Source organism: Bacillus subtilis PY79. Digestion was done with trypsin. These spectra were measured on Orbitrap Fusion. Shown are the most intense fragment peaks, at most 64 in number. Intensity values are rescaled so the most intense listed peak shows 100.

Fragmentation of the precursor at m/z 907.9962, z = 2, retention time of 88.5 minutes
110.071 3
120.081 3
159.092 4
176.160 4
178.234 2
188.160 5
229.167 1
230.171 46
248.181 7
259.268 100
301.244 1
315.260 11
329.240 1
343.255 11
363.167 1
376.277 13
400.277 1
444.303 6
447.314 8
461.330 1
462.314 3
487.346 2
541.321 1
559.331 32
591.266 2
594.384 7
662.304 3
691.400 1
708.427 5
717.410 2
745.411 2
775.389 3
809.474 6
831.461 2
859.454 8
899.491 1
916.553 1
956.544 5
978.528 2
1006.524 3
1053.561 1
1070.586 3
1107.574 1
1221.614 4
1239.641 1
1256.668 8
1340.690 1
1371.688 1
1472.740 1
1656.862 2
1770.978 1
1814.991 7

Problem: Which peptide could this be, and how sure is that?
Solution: (tmt)-ITN(deam)WNFTNFAK(tmt)
Assignment confidence: confident
Next best: none found

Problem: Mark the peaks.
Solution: 230.171 -> whole tag | 559.331 -> b3 | 376.277 -> y1 | 315.260 -> a1 | 343.255 -> b1 | 447.314 -> y2 | 859.454 -> b5 | 1256.668 -> y8 | 1814.991 -> precursor | 594.384 -> y3 | 809.474 -> y5 | 444.303 -> b2 | 708.427 -> y4 | 956.544 -> y6 | 159.092 -> imm. W | 1221.614 -> b8 | 1070.586 -> y7 | 1006.524 -> b6 | 120.081 -> imm. F | 745.411 -> b4 | 978.528 -> a6 | 831.461 -> a5 | 541.321 -> b3-H2O | 363.167 -> internal NFT | 691.400 -> y4-NH3 | 1239.641 -> y8-NH3 | 1472.740 -> y10 | 1053.561 -> y7-NH3 | 899.491 -> precursor-NH3^2 | 1371.688 -> y9 | 1107.574 -> b7

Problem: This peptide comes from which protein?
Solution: Iron-sulfur cluster assembly protein SufD (sufD, O32165), residues 51 to 61.

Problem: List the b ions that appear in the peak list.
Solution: b1, b2, b3, b4, b5, b6, b7 and b8.